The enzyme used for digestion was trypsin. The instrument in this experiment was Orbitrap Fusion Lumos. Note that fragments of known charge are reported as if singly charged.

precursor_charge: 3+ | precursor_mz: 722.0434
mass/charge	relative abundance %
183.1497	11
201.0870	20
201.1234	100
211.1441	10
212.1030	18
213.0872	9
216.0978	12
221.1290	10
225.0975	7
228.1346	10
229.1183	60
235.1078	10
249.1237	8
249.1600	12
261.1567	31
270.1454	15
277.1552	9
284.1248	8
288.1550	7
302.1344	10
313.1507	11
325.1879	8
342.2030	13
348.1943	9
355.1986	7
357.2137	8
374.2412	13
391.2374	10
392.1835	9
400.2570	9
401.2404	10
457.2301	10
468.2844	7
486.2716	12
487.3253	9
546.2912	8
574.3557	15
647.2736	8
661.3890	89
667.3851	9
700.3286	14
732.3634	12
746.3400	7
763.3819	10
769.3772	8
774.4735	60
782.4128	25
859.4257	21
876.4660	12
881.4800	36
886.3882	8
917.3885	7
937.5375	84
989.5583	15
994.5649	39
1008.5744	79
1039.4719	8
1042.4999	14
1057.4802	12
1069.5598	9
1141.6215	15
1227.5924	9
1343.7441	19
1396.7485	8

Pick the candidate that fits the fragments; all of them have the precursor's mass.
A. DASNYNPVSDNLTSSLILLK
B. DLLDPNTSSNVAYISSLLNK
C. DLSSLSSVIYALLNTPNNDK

B: DLLDPNTSSNVAYISSLLNK. The b and y ion matches total 0 for A, 14 for B and 2 for C.

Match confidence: secure
Peak labels:
ion	m/z
a2	201.1234
int(PN)	212.1030
int(DP)	213.0872
int(NT)	216.0978
int(LN)	228.1346
b2	229.1183
int(AY)	235.1078
int(YI-CO)	249.1600
y2	261.1567
int(ISS-H2O)	270.1454
int(YI)	277.1552
int(ISS)	288.1550
int(PNT)	313.1507
b3	342.2030
int(AYI)	348.1943
y3-NH3	357.2137
y3	374.2412
int(ISSL)	401.2404
b4	457.2301
y4	487.3253
y5	574.3557
y6	661.3890
b7	769.3772
y7	774.4735
y8	937.5375
y9	1008.5744
b10-H2O	1039.4719
b10	1057.4802
b12	1227.5924